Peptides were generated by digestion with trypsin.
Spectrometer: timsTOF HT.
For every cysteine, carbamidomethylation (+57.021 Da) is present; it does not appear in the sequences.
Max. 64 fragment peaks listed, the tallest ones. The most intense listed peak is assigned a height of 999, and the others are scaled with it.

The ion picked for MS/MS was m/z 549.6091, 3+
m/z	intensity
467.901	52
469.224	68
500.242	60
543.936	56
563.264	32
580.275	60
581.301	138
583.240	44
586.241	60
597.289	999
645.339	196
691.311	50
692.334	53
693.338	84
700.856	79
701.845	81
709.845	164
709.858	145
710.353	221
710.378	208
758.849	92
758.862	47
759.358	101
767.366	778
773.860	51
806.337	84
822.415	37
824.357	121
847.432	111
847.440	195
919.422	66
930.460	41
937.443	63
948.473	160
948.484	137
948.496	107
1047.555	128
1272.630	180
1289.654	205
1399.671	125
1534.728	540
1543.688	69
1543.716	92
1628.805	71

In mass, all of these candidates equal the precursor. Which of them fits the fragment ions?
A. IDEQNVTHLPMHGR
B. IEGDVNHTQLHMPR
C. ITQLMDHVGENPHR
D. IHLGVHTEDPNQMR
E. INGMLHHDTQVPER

Answer A: IDEQNVTHLPMHGR.

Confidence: almost certain
Annotation:
mz,ion
469.224,b(8)++
500.242,y(4)+
543.936,precursor-NH3+++
580.275,y(5)-NH3+
581.301,y(10)++
583.240,b(5)-NH3+
597.289,y(5)+
645.339,y(11)++
700.856,y(12)-H2O++
709.845,y(12)++
710.353,y(12)++ isotope
710.378,y(6)+
758.849,y(13)-NH3++
767.366,y(13)++
847.432,y(7)+
919.422,b(8)-H2O+
930.460,y(8)-H2O+
937.443,b(8)+
948.484,y(8)+
1047.555,y(9)+
1272.630,y(11)-NH3+
1289.654,y(11)+